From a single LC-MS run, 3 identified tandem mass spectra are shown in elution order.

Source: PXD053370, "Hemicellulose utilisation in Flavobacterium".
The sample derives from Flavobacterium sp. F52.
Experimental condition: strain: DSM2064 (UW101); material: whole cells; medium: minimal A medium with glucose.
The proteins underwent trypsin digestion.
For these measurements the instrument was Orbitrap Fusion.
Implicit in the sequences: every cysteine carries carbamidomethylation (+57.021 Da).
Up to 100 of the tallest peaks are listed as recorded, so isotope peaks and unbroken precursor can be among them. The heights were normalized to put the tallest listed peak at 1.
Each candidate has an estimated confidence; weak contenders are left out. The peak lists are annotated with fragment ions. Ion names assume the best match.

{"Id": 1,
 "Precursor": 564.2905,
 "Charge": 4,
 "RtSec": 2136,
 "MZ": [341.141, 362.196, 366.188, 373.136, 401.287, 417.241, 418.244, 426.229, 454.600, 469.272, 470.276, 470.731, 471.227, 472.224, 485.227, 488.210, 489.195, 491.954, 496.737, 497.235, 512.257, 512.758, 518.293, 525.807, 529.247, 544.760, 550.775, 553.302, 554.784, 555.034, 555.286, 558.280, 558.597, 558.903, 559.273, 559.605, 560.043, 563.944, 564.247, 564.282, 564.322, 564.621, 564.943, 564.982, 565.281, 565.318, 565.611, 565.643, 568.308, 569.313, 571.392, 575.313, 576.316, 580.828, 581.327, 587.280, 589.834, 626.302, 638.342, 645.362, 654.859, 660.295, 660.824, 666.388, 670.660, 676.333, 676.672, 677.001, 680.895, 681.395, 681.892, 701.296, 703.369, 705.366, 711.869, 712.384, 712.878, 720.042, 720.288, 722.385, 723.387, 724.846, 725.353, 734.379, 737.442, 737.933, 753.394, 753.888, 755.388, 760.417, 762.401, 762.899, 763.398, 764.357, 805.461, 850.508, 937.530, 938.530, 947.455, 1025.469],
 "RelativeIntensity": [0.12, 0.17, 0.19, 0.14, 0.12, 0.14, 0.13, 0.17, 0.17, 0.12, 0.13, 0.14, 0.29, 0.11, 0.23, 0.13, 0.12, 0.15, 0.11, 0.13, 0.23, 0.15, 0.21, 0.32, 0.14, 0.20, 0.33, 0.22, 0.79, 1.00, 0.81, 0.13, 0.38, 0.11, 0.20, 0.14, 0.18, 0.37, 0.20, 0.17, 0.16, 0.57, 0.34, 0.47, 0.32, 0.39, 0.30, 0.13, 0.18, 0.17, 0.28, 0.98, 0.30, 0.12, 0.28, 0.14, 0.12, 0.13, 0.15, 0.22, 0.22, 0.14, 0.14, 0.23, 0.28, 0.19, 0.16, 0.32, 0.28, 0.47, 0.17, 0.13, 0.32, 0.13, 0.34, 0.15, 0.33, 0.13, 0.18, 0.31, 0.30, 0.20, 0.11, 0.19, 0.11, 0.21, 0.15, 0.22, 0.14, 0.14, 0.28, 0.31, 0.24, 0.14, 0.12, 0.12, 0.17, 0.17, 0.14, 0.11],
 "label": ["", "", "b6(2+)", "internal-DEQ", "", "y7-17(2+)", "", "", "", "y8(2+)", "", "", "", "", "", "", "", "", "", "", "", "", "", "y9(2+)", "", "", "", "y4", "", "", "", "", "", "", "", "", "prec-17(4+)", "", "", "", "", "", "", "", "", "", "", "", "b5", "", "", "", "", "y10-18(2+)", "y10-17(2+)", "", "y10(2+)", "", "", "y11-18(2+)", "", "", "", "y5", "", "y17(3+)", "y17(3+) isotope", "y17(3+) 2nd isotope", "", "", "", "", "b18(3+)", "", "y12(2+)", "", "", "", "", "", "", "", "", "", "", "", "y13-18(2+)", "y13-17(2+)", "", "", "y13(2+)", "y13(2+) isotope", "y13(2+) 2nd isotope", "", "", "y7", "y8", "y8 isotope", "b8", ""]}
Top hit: VKPNEYTDEQLSALIKDYK
ID confidence: 0.90
Error: -8.9 ppm

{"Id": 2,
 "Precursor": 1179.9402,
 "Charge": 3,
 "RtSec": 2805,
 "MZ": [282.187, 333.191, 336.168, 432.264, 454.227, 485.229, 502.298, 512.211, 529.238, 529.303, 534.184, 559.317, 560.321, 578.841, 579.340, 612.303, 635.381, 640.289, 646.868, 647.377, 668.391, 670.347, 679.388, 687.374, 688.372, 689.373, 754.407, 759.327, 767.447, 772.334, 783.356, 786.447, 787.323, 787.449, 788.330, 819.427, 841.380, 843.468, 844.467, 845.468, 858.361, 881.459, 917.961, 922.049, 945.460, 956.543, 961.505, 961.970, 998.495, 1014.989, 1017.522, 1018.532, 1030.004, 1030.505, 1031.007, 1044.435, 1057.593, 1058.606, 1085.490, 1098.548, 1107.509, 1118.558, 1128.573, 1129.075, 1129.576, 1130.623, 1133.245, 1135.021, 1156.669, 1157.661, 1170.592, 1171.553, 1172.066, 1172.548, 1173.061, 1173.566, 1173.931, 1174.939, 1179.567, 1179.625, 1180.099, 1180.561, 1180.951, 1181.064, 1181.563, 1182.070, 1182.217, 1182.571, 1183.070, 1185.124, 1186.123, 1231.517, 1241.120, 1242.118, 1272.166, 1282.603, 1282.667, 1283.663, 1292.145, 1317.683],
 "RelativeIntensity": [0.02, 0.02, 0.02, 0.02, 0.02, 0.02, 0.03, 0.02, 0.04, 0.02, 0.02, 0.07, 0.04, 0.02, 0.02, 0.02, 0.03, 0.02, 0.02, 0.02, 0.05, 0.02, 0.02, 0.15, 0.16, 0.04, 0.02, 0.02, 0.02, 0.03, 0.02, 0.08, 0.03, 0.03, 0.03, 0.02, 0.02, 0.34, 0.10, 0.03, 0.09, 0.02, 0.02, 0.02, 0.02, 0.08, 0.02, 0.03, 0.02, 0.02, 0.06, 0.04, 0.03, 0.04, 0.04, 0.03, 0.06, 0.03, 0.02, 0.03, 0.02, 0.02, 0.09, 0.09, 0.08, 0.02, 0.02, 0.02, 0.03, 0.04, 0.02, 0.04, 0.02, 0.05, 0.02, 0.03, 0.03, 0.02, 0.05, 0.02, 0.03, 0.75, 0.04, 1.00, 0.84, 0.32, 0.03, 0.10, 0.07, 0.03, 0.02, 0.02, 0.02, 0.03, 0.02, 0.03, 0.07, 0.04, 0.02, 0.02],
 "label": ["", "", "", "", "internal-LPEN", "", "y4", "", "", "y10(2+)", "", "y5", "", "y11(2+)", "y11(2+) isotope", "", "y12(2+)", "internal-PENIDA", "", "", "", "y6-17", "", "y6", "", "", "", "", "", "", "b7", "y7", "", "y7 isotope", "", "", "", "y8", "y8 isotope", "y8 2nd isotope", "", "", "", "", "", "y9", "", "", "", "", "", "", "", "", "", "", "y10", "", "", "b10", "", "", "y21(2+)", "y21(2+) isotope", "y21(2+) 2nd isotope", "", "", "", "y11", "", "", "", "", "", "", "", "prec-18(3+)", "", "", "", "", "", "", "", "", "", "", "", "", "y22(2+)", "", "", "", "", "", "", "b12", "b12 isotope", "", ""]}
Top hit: TAYLGYNTLTALPENIDAMESLVTLGVQGNQLK
ID confidence: 0.90
Error: -2.4 ppm
Likely interfering peptide: WDQVEEAWDAIDTIQQVWK/2 at m/z 1180.56, with 333.191 (y2); 432.264 (y3); 529.238 (b4); 560.321 (y4); 688.372 (y5); 787.323 (b6); 858.361 (b7); 1044.435 (b8); 1130.623 (y9)

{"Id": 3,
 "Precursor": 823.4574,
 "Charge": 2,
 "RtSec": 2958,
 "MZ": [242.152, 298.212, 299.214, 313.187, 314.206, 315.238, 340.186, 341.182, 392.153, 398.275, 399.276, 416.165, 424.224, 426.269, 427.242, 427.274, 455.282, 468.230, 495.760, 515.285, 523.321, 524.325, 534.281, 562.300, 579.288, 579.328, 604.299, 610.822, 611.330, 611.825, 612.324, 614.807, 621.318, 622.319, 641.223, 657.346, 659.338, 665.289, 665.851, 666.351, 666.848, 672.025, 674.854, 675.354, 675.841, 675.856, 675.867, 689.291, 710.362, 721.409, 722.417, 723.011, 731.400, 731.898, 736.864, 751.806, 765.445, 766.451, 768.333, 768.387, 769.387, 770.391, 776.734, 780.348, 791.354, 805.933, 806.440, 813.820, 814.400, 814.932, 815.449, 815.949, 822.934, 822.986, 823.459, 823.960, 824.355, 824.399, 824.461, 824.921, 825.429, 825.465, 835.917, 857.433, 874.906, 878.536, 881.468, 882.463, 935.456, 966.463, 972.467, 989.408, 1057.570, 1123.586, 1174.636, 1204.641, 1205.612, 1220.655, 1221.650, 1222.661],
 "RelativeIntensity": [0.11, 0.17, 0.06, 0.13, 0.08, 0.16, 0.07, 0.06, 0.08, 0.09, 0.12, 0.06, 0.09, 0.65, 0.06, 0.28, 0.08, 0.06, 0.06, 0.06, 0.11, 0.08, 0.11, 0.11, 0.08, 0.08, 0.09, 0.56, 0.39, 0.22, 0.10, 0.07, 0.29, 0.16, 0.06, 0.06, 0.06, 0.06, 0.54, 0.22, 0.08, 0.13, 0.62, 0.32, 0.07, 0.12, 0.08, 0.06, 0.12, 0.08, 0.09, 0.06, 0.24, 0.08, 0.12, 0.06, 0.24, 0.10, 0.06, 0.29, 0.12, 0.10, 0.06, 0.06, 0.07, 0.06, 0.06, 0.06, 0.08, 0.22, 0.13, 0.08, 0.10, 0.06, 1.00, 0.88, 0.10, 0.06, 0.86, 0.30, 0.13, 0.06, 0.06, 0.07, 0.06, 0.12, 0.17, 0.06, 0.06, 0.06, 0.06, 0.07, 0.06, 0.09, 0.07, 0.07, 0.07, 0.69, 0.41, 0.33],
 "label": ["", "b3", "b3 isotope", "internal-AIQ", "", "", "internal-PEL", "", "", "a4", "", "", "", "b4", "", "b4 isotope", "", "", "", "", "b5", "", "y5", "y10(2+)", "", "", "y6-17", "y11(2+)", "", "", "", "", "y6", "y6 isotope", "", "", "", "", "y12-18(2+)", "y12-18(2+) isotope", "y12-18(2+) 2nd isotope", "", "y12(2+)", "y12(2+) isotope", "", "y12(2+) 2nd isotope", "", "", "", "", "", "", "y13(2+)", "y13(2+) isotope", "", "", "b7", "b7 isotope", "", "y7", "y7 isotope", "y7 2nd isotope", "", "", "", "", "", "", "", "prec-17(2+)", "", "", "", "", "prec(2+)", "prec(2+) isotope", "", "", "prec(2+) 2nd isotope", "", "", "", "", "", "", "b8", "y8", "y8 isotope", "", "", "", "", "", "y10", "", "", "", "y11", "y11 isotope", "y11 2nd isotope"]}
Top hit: LAIQPELLFSTQGTK
ID confidence: 0.99
Error: -5.1 ppm